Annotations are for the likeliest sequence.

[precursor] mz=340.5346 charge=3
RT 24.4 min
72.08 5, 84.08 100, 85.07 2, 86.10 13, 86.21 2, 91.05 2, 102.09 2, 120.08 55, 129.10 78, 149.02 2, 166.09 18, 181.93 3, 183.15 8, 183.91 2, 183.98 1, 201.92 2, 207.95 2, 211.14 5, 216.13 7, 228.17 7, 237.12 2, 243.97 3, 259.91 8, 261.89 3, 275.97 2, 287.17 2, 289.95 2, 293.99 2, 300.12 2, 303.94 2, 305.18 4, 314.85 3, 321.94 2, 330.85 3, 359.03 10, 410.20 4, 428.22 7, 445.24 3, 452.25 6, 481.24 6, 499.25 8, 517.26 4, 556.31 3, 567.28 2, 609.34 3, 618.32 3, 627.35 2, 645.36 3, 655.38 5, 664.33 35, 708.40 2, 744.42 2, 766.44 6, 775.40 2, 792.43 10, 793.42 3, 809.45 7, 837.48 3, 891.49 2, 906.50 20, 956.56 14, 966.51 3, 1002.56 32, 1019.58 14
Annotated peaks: 166.09 = y1, 237.12 = y2, 452.25 = y4, 567.28 = y5, 664.33 = y6, 792.43 = y7, 891.49 = y8, 228.17 = b2, 655.38 = b6, 775.40 = y7-NH3, 211.14 = b2-NH3, 766.44 = b7-NH3, 837.48 = b8-NH3, 1019.58 = precursor, 287.17 = int. SKA, 300.12 = int. PDS, 428.22 = int. KPDS, 499.25 = int. PDSKA, 72.08 = immonium V, 84.08 = immonium K-NH3, 120.08 = immonium F
Matches:
1. KVKPDSKAF: high
Mods: none
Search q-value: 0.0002
Protein's organism: Homo sapiens

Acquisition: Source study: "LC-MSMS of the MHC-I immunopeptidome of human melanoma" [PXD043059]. Sampled organism(s): Homo sapiens. Digestion enzyme: none used. What were the spectra measured on? orbitrap.